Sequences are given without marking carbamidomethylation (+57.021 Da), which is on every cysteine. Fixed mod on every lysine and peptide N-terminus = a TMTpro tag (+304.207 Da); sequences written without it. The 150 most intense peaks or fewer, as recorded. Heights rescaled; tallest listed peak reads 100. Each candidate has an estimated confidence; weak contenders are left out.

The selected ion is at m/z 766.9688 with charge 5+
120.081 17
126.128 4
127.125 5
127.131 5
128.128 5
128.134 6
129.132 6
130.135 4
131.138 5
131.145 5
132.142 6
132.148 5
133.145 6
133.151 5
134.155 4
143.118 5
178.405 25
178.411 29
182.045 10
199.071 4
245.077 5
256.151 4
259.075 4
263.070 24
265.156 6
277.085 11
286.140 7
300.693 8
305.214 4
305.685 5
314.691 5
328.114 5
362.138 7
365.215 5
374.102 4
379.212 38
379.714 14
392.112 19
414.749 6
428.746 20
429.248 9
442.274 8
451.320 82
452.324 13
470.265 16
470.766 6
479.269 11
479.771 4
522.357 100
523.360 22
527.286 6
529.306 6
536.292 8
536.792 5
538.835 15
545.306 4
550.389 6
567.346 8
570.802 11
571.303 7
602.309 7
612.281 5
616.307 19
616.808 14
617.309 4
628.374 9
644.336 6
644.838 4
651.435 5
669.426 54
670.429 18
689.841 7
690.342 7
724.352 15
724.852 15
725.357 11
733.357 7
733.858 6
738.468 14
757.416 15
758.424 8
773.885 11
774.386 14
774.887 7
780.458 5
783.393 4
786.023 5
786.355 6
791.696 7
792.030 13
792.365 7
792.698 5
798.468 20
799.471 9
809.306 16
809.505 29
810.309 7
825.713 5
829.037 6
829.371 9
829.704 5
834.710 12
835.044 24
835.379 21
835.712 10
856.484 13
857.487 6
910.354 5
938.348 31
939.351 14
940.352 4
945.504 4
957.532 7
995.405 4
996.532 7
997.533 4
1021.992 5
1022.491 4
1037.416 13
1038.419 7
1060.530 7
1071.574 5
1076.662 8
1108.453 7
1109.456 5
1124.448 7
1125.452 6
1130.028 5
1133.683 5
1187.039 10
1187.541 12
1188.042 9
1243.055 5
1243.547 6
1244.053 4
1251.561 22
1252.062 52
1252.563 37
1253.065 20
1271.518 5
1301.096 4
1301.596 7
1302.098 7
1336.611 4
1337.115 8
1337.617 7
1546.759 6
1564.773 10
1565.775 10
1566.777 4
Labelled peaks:
mz,ion
451.320,y1 +K
522.357,y2 +A
669.426,y3 +F
798.468,y4 +E
945.504,y5 +M[Oxidation]
1060.530,y6 +D
442.274,b1 +H
529.306,b2 +S
265.156,b2^2+
628.374,b3 +V
314.691,b3^2+
757.416,b4 +E
379.212,b4^2+
856.484,b5 +V
428.746,b5^2+
957.532,b6 +T
479.269,b6^2+
1071.574,b7 +N
536.292,b7^2+
616.307,b8^2+ +C
689.841,b9^2+ +F
733.357,b10^2+ +S
1564.773,b11 +V
1187.039,b18^2+
791.696,b18^3+
1251.561,b19^2+ +E
834.710,b19^3+
1301.096,b20^2+ +V
1336.611,b21^2+ +A
780.458,y4-H2O
996.532,y6-CH4SO
256.151,b2-H2O^2+
305.685,b3-H2O^2+
470.265,b6-H2O^2+
527.286,b7-H2O^2+
724.352,b10-H2O^2+
1546.759,b11-H2O
773.885,b11-H2O^2+
1243.055,b19-NH3^2+
245.077,int ED
259.075,int M[Oxidation]E-H2O
263.070,int DM[Oxidation]
277.085,int M[Oxidation]E
286.140,int AVD
362.138,int VDM[Oxidation]
374.102,int DM[Oxidation]E-H2O
392.112,int DM[Oxidation]E
120.081,imm. F
305.214,cleaved tag
126.128,reporter
127.125,reporter
127.131,reporter
128.128,reporter
128.134,reporter
129.132,reporter
130.135,reporter
131.138,reporter
131.145,reporter
132.142,reporter
132.148,reporter
133.145,reporter
133.151,reporter
134.155,reporter
379.714,b4^2+ isotope
429.248,b5^2+ isotope
452.324,y1 isotope
470.766,b6-H2O^2+ isotope
479.771,b6^2+ isotope
523.360,y2 isotope
536.792,b7^2+ isotope
616.808,b8^2+ isotope
617.309,b8^2+ 2nd isotope
670.429,y3 isotope
690.342,b9^2+ isotope
724.852,b10-H2O^2+ isotope
725.357,b10-H2O^2+ 2nd isotope
733.858,b10^2+ isotope
758.424,b4 isotope
774.386,b11-H2O^2+ isotope
774.887,b11-H2O^2+ 2nd isotope
792.030,b18^3+ isotope
792.365,b18^3+ 2nd isotope
792.698,b18^3+ 3rd isotope
799.471,y4 isotope
835.044,b19^3+ isotope
835.379,b19^3+ 2nd isotope
835.712,b19^3+ 3rd isotope
857.487,b5 isotope
997.533,y6-CH4SO isotope
1187.541,b18^2+ isotope
1188.042,b18^2+ 2nd isotope
1243.547,b19-NH3^2+ isotope
1244.053,b19-NH3^2+ 2nd isotope
1252.062,b19^2+ isotope
1252.563,b19^2+ 2nd isotope
1253.065,b19^2+ 3rd isotope
1301.596,b20^2+ isotope
1302.098,b20^2+ 2nd isotope
1337.115,b21^2+ isotope
1337.617,b21^2+ 2nd isotope
1565.775,b11 isotope
1566.777,b11 2nd isotope
Call: HSVEVTNCFSVPHNESEDEVAVDM[Oxidation]EFAK
Probability: 0.99
Lower-ranked matches: none found
Modifications: oxidation on M24; Elemental formula: C152[13C]14H254N38[15N]4O57S2; Calculated mass: 3829.8061 Da; Bond coverage: 21 of 27; Protein match: Eukaryotic translation initiation factor 3 subunit F (EIF3F, O00303); Observed mass: 3829.808 Da; Stretches of unproven order: P12-D18

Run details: The sample under study is from Homo sapiens. The sample: strain: HCT116; material: cell lysate; extract: soluble fraction after 48-58 °C heat gradient; multiplexed treatments: water control, O-acetyl-ADP-ribose, ADP-ribose, nicotinamide, NAD, AMP (1 mM each). Protein digestion was performed with trypsin. The mass spectrometer used was Orbitrap Fusion Lumos, with HCD as the fragmentation method.